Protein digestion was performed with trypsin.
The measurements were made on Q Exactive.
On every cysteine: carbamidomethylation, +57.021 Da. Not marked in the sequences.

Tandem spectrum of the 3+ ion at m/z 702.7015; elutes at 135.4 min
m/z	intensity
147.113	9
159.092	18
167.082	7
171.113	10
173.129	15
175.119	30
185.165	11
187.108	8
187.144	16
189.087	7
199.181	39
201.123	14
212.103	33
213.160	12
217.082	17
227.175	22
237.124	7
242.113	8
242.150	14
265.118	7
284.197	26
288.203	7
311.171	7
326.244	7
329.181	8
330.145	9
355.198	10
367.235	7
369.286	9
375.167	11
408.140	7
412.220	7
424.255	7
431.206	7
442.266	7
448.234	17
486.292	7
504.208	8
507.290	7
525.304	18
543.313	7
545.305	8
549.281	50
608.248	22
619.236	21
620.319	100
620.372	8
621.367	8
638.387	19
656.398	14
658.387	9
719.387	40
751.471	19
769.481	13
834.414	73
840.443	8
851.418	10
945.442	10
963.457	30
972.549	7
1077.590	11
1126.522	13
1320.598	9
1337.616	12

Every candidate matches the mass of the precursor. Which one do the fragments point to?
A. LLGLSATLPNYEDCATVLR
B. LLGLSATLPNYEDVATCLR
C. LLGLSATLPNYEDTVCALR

Result: B, LLGLSATLPNYEDVATCLR. Matched b and y ion counts: 11 for A, 14 for B and 11 for C.

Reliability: 99%
Peak assignments: 171.113: internal LG, 173.129: internal LS-CO, 175.119: y1, 199.181: a2, 201.123: internal LS, 212.103: internal PN, 227.175: b2, 284.197: b3, 288.203: y2, 329.181: internal GLSA, 375.167: internal PNY, 408.140: internal YED, 431.206: y3-NH3, 448.234: y3, 504.208: internal PNYE, 549.281: y4, 619.236: internal PNYED, 620.319: y5, 638.387: b7-H2O, 656.398: b7, 719.387: y6, 751.471: b8-H2O, 769.481: b8, 834.414: y7, 945.442: y8-H2O, 963.457: y8, 1126.522: y9, 1320.598: y11-NH3, 1337.616: y11